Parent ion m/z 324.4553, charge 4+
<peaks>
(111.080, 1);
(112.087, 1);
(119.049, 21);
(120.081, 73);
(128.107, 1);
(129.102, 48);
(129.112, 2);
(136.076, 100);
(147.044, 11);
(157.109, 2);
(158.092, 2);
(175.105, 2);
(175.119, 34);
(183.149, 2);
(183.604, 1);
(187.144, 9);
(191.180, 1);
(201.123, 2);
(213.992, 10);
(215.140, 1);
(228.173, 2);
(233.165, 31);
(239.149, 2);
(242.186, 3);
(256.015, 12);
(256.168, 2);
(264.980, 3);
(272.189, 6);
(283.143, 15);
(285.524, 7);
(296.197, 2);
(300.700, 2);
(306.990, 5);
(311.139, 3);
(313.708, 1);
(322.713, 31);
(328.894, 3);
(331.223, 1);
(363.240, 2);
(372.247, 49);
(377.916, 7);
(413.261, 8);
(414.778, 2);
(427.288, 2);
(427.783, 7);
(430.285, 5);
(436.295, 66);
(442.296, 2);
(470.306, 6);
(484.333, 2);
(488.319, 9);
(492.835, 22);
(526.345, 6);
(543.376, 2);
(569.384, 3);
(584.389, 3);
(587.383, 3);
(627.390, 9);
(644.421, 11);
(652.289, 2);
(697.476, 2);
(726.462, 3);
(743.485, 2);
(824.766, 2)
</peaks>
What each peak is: y1 = 175.12; y2 = 331.22; y2 3+ = 111.08; y3 = 430.29; y4 = 543.38; y4 2+ = 272.19; y5 = 644.42; y5 2+ = 322.71; y6 = 743.49; y6 2+ = 372.25; y7 2+ = 436.30; y8 2+ = 492.84; y8 3+ = 328.89; y9 3+ = 377.92; b2 = 311.14; y1-H2O = 157.11; y1-NH3 = 158.09; y3-NH3 = 413.26; y4-NH3 = 526.35; y5-NH3 = 627.39; y5-H2O 2+ = 313.71; y6-NH3 = 726.46; y6-H2O 2+ = 363.24; y7-H2O 2+ = 427.29; y7-NH3 2+ = 427.78; y8-NH3 2+ = 484.33; a2 = 283.14; int(TI-CO) = 187.14; int(VT) = 201.12; int(TI) = 215.14; int(LK) = 242.19; int(TIVR) = 470.31; int(FLKV) = 488.32; immonium R-NH3 = 112.09; immonium F = 120.08; immonium R = 129.11; immonium Y = 136.08
Plausible peptides: {"YFLKVTIVRR": 0.99}
Mods: none
Calculated mass: 1293.7921 Da
Error: -0.0 ppm
Order taken from the database: none

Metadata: In terms of species, the sample is from Homo sapiens. Enzymatic digestion was performed using trypsin. The experiment used HCD for fragmentation.